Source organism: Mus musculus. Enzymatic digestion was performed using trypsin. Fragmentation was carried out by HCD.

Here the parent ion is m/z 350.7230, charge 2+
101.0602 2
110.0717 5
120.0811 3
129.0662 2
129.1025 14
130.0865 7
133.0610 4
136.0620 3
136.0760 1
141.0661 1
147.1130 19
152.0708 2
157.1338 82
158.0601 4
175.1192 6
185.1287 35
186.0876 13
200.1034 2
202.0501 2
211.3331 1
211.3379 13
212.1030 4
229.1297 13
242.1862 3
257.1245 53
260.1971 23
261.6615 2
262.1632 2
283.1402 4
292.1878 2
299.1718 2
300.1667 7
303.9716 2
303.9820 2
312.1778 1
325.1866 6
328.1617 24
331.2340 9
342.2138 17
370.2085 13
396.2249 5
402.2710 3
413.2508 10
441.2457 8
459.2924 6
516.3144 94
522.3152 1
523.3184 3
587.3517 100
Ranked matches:
  LAGGAAIK (prob. 99%)
Mods: none; Molecular formula: C31H57N9O9; Calculated monoisotopic mass: 699.4279 Da; Share of listed intensity explained: 80%; Backbone bonds with an ion: 7 of 7; Protein match: Heterogeneous nuclear ribonucleoprotein D-like (Hnrnpdl, D3YTQ3); Location: 69-76; Taxon: Mus musculus; Residues the ladder does not order: none
Assigned peaks: int AG (129.07), y1-H2O (129.10), y1-NH3 (130.09), y1 (147.11), a2 (157.13), b2 (185.13), int AGG (186.09), int GAA (200.10), y2-H2O (242.19), int AGGA (257.12), y2 (260.20), b4 (299.17), y3 (331.23), a5 (342.21), b5 (370.21), y4 (402.27), a6 (413.25), b6 (441.25), y5 (459.29), y6 (516.31), y7 (587.35)